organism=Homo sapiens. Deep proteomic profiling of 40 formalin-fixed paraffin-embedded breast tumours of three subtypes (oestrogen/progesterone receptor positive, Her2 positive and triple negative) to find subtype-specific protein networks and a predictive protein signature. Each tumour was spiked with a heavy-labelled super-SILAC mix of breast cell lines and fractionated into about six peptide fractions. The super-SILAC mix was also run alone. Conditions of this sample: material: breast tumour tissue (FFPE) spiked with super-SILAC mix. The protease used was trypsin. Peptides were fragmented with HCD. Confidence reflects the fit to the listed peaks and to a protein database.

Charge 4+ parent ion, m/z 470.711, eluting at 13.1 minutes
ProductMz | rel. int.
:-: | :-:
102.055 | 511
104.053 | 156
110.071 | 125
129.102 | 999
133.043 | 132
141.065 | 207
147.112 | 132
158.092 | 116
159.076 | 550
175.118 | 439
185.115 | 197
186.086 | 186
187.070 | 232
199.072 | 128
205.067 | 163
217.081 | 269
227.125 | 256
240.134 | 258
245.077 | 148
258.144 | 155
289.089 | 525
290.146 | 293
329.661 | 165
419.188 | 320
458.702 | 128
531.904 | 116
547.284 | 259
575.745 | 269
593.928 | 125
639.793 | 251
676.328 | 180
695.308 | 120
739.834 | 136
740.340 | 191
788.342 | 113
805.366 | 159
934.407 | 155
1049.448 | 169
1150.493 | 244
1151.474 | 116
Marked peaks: int. N[Deamidated]A-CO = 159.076, immonium E = 102.055, y1 = 175.118, y3 = 419.188, y2 = 290.146, y9^2+ = 575.745, b2 = 217.081, y4 = 547.284, int. EK-H2O = 240.134, y10^2+ = 639.793, y9 = 1150.493, int. N[Deamidated]A = 187.070, y12^2+ isotope = 740.340, int. AN = 186.086, y5 = 676.328, y8 = 1049.448, y5-H2O^2+ = 329.661, y6 = 805.366, int. EK = 258.144, y7 = 934.407, int. DE = 245.077, y12^2+ = 739.834, b2-H2O = 199.072, y7-H2O^2+ = 458.702, y11-H2O^2+ = 695.308, y1-NH3 = 158.092, y6-NH3 = 788.342
Sequences that fit:
1) TN[Deamidated]ANAEKTDEEEKEDR | 90%
2) TNAN[Deamidated]AEKTDEEEKEDR | 5%
Localization is not certain.
Formula: C73H118N22O36
From protein: ATP-dependent RNA helicase DDX19B (DDX19B, Q9UMR2)
Location: 41-56
Observed mass: 1878.815 Da